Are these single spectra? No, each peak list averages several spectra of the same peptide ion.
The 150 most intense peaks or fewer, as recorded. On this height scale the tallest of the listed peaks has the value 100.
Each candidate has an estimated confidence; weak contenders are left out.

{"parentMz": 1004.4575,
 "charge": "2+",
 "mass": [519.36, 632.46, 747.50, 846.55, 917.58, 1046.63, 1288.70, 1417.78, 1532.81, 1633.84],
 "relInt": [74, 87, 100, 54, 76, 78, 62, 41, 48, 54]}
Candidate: GM[+15.9949]GLTDENQEAVDLAWSR (0.99)
Calculated monoisotopic mass: 2006.9004 Da | Matched intensity: 100% | Bond coverage: 10 of 17 | Order not shown by the fragments: G1-L4, N8-Q9, A15-R18
What each peak is: y6 = 747.50 | y5 = 632.46 | y9 = 1046.63 | y8 = 917.58 | y4 = 519.36 | y11 = 1288.70 | y7 = 846.55 | y14 = 1633.84 | y13 = 1532.81 | y12 = 1417.78

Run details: Material from Zea mays was analysed. Fragmentation mode: HCD. The fragment scans are low resolution (about ±0.5 m/z).